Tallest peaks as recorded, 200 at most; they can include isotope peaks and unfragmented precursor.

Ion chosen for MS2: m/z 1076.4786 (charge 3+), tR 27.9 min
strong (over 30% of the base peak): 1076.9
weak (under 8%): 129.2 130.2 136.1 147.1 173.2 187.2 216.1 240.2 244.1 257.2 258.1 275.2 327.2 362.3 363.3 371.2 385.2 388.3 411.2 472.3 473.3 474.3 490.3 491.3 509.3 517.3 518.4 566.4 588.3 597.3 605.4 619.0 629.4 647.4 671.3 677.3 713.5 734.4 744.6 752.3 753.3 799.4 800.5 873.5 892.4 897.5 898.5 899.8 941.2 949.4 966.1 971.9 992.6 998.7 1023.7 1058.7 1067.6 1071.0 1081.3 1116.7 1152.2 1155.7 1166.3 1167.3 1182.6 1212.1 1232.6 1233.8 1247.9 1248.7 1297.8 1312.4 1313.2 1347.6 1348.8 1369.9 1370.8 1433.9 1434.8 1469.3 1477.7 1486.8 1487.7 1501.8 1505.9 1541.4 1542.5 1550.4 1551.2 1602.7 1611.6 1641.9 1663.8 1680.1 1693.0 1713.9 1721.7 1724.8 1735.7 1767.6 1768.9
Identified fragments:
| m/z | ion |
|---|---|
| 971.9 | y26+++ |
| 1081.3 | b20++ |
| 1369.9 | b25++ |
| 1166.3 | b22++ |
| 1023.7 | b19++ |
| 1067.6 | y9 |
| 1247.9 | b23++ |
| 941.2 | y16++ |
| 490.3 | y4 |
| 998.7 | y17++ |
| 1312.4 | b24++ |
| 899.8 | y24+++ |
| 966.1 | b18++ |
| 1116.7 | b21++ |
| 1182.6 | y10 |
| 362.3 | y3 |
| 897.5 | y7 |
| 605.4 | y5 |
| 147.1 | y1 |
| 129.2 | y1-H2O |
| 258.1 | y2-NH3 |
| 473.3 | y4-NH3 |
| 1348.8 | y24++ |
| 275.2 | y2 |
| 1347.6 | b13 |
| 898.5 | y7 13C |
| 734.4 | y6 |
| 491.3 | y4 13C |
| 892.4 | b17-H2O++ |
| 1232.6 | b12 |
| 385.2 | b4-H2O |
| 173.2 | a2 |
| 1433.9 | b26++ |
| 257.2 | y2-H2O |
| 1233.8 | b12 13C |
| 136.1 | immonium Y |
| 588.3 | y5-NH3 |
| 472.3 | y4-H2O |
| 474.3 | y4-NH3 13C |
| 363.3 | y3 13C |
Best hit: SLDSEGTRAGEEDRGQLEDDAVYEDQSQK
Probability correct: 99%
Mods: none
Formula: C129H203N39O58
Precursor error: +0.2 ppm
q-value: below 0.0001
Measured neutral mass: 3226.414 Da
Stretches of unproven order: S1-D3, S4-E5, G6-E12, R14-E18

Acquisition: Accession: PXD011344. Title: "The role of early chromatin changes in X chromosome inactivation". Taxon: Mus musculus. Proteolytic enzyme: trypsin. The instrument in this experiment was Orbitrap Fusion; ions were fragmented by HCD. Fragments were measured at unit resolution, so match them within 0.5 m/z.